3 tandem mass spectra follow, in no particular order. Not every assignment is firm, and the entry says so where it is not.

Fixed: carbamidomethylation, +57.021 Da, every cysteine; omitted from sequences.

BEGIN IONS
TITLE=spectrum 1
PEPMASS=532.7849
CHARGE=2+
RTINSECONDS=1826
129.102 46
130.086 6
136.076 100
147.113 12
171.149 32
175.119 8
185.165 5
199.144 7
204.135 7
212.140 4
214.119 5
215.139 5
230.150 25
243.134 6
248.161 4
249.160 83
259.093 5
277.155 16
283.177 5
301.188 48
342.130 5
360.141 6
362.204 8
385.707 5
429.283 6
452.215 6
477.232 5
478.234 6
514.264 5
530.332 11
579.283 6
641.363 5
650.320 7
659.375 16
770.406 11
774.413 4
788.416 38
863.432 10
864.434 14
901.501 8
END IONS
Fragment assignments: 147.113 [y1 +K]; 204.135 [y2 +G]; 301.188 [y3 +P]; 429.283 [y4 +K]; 530.332 [y5 +T]; 659.375 [y6 +E]; 788.416 [y7 +E]; 901.501 [y8 +L]; 277.155 [b2 +YL]; 129.102 [y1-18]; 130.086 [y1-17]; 283.177 [y3-18]; 641.363 [y6-18]; 770.406 [y7-18]; 385.707 [y7-18(2+)]; 249.160 [a2]; 212.140 [int. TK-18]; 215.139 [int. LE-28]; 230.150 [int. TK]; 243.134 [int. LE]; 259.093 [int. EE]; 342.130 [int. EET-18]; 360.141 [int. EET]; 136.076 [Imm-Y]
Likeliest peptide: YLEETKPGK, probability 0.99
Bond coverage: 8 of 8
Protein: UTP--glucose-1-phosphate uridylyltransferase (galU, D5REW6)
Protein positions: 225-233
Protein's organism: Fusobacterium nucleatum

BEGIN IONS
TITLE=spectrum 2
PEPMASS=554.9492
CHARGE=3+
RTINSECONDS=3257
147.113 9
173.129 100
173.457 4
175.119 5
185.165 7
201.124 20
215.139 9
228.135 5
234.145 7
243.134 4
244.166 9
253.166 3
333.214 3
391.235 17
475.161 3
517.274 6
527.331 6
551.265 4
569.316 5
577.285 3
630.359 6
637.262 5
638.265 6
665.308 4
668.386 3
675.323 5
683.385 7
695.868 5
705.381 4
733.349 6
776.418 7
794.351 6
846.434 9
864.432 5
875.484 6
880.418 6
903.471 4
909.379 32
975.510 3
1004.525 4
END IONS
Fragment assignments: 147.113 [y1 +K]; 234.145 [y2 +S]; 333.214 [y3 +V]; 577.285 [y5 +ED]; 705.381 [y6 +K]; 776.418 [y7 +A]; 875.484 [y8 +V]; 1004.525 [y9 +E]; 675.323 [y12(2+) +GCQ]; 201.124 [b2 +SI]; 173.129 [a2]; 475.161 [int. GCQE]
Likeliest peptide: SIIGCQEVAKEDVSK, probability 0.99
Bond coverage: 10 of 14
Protein: UTP--glucose-1-phosphate uridylyltransferase (galU, D5REW6)
Protein positions: 163-177
Protein's organism: Fusobacterium nucleatum

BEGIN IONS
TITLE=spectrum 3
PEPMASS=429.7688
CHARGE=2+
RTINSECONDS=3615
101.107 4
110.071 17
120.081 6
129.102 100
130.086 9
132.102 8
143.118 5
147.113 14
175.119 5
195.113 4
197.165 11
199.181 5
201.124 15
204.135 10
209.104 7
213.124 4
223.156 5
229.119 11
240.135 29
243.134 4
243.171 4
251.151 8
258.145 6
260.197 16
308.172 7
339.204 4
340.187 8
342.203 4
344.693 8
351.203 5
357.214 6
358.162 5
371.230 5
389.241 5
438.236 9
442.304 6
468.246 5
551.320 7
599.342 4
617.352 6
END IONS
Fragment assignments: 132.102 [y1 +I]; 260.197 [y2 +K]; 389.241 [y3 +E]; 617.352 [y5 +DI]; 357.214 [b3 +KLD]; 599.342 [b5 +IE]; 243.171 [y2-17]; 371.230 [y3-18]; 339.204 [b3-18]; 340.187 [b3-17]; 101.107 [a1]
Likeliest peptide: KLDIEKI, probability 0.80; alternatively IKDLELK, probability 0.15
The evidence is split between these peptides.

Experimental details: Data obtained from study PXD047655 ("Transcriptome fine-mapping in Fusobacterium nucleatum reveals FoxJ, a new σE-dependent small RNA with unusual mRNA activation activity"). This sample is of Fusobacterium nucleatum subsp. nucleatum ATCC 23726 origin. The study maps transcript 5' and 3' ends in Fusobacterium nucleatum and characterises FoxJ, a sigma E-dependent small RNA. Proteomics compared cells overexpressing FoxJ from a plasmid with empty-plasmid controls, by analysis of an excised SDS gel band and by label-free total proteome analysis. Protein digestion was performed with trypsin. How were the spectra acquired? On Orbitrap Fusion, using HCD.